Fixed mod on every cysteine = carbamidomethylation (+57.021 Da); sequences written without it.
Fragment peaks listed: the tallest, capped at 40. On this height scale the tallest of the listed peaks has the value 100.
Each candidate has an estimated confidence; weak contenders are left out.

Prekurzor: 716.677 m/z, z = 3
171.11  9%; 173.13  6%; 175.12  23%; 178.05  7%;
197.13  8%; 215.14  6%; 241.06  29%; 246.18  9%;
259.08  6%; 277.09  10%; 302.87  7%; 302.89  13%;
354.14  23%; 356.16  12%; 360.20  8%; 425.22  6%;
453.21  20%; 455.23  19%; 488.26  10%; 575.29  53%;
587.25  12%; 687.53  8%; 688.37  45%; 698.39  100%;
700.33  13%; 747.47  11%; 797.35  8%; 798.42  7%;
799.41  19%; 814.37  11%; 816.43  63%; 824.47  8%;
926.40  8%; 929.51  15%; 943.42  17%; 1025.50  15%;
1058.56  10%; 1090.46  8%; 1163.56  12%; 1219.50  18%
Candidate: (ac)-KMEGDLNEMEIQLSQANR
Confidence in the match: low, 60%
Close rivals: K(ac)MEGDLNEMEIQLSQANR - low, 40%
The peaks do not settle the modification site.
Peaks accounted for, taking the likeliest candidate:
b1: 171.11
y1: 175.12
y3: 360.20
y4: 488.26
y5: 575.29
y6: 688.37
y7-18: 798.42
y7-17: 799.41
y7: 816.43
y8: 929.51
y9: 1058.56
b9: 1090.46
b10: 1219.50

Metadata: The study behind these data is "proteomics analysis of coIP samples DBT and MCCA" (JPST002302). Taxonomy: Mus musculus. Experimental condition: treatment: IgG control pull-down. Proteolysis: trypsin. Acquired on Q Exactive with HCD.